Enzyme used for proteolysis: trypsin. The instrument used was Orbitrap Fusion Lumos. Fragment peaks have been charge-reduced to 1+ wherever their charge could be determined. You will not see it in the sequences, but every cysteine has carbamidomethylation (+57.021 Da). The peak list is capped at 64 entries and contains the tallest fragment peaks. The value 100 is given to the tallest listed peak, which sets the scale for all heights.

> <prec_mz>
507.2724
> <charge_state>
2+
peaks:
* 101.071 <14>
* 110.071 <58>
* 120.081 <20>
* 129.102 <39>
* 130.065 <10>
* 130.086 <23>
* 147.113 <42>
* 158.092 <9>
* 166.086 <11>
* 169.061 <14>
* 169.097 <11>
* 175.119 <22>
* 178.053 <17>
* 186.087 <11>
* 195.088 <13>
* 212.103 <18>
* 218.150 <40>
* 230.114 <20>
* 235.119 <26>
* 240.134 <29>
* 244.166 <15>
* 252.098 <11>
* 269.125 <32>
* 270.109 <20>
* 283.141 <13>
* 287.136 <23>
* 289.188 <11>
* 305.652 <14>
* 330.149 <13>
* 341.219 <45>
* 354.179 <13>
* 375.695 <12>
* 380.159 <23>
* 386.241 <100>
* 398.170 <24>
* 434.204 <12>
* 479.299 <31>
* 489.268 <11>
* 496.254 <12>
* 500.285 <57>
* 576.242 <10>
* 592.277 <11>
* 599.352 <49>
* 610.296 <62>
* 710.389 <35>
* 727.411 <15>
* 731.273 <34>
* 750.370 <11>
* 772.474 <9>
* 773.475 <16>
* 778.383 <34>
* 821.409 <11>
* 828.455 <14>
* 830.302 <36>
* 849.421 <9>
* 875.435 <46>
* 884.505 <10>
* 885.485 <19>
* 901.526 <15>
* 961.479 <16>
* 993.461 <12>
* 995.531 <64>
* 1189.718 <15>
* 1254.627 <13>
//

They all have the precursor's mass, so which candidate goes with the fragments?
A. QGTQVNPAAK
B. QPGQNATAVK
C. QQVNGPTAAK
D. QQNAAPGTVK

Answer: A

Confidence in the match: high, 99%
Peaks accounted for: y1 (147.113); y2 (218.150); y3 (289.188); y4 (386.241); y5 (500.285); y6 (599.352); y7 (727.411); y8 (828.455); y9 (885.485); b2 (186.087); b3 (287.136); y1-18 (129.102); y1-17 (130.086); y7-17 (710.389); b2-17 (169.061); b3-18 (269.125); b3-17 (270.109); b4-17 (398.170); b5-18 (496.254); b6-18 (610.296); b8-18 (778.383); b9-18 (849.421); a1 (101.071); a2 (158.092); int PA (169.097); int NP (212.103); int TQ (230.114); int PAA (240.134); int NPA (283.141); int NPAA (354.179)